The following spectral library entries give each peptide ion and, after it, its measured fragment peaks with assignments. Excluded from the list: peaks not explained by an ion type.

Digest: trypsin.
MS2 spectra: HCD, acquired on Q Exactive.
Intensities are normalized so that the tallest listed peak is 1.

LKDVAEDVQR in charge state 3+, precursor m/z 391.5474
175.119	0.720 (y(1))
242.187	0.149 (b(2))
286.151	0.477 (y(2)-NH3)
303.178	1.000 (y(2))
343.160	0.100 (int. DVQ)
357.215	0.256 (b(3))
402.245	0.844 (y(3))
456.283	0.120 (b(4))
517.273	0.909 (y(4))
527.318	0.113 (b(5))
628.306	0.403 (y(5)-H2O)
646.317	0.416 (y(5))
771.381	0.099 (b(7))
ID confidence: very high, 99%

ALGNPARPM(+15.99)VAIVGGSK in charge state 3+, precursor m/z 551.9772
129.102	1.000 (y(1)-H2O)
130.087	0.127 (y(1)-NH3)
147.113	0.087 (y(1))
157.134	0.703 (a(2))
185.128	0.282 (b(2))
234.145	0.073 (y(2))
242.152	0.058 (b(3))
285.158	0.068 (int. LGN)
291.167	0.049 (y(3))
348.188	0.161 (y(4))
560.341	0.042 (y(6))
601.340	0.030 (y(12)²⁺)
617.869	0.263 (y(13)-CH4SO²⁺)
631.372	0.027 (y(7))
649.867	0.491 (y(13)²⁺)
674.893	0.052 (y(14)-CH4SO²⁺)
703.400	0.325 (y(15)-CH4SO²⁺)
706.886	0.062 (y(14)²⁺)
726.891	0.039 (y(15)-NH3²⁺)
735.399	0.406 (y(15)²⁺)
1023.542	0.028 (b(10))
ID confidence: very high, 99%

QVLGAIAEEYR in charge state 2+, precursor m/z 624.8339
136.076	0.233 (imm Y)
171.113	0.097 (int. LG)
175.119	0.229 (y(1))
200.140	0.913 (a(2))
210.123	0.310 (b(2)-H2O)
211.107	0.106 (b(2)-NH3)
228.134	0.437 (b(2))
242.150	0.116 (int. LGA)
323.210	0.102 (b(3)-H2O)
324.193	0.194 (b(3)-NH3)
338.181	0.330 (y(2))
341.218	0.135 (b(3))
381.213	0.305 (b(4)-NH3)
451.261	0.084 (b(5)-H2O)
452.252	0.171 (b(5)-NH3)
467.225	0.137 (y(3))
596.270	0.166 (y(4))
615.825	0.225 (parent-H2O²⁺)
667.305	0.663 (y(5))
780.394	0.380 (y(6))
851.423	0.185 (y(7))
908.448	0.874 (y(8))
1021.532	1.000 (y(9))
ID confidence: very high, 99%

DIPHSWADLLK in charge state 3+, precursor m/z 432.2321
110.072	0.126 (imm H)
129.102	0.066 (y(1)-H2O)
130.087	0.088 (y(1)-NH3)
147.113	0.145 (y(1))
201.123	1.000 (a(2))
207.124	0.074 (int. PH-CO)
225.098	0.025 (int. HS)
229.118	0.056 (b(2))
235.119	0.373 (int. PH)
242.185	0.014 (y(2)-H2O)
260.197	0.060 (y(2))
274.118	0.024 (int. SW)
300.156	0.019 (int. ADL)
322.151	0.018 (int. PHS)
373.149	0.014 (int. WAD)
373.281	0.052 (y(3))
460.182	0.029 (int. SWAD)
476.258	0.046 (y(8)-H2O²⁺)
485.261	0.125 (y(8)²⁺)
488.308	0.022 (y(4))
524.782	0.038 (y(9)-H2O²⁺)
533.790	0.049 (y(9)²⁺)
559.346	0.023 (y(5))
694.297	0.059 (int. PHSWAD)
745.422	0.040 (y(6))
789.373	0.020 (b(7)-H2O)
807.385	0.028 (b(7))
814.441	0.021 (y(7)-H2O)
832.456	0.186 (y(7))
ID confidence: very high, 99%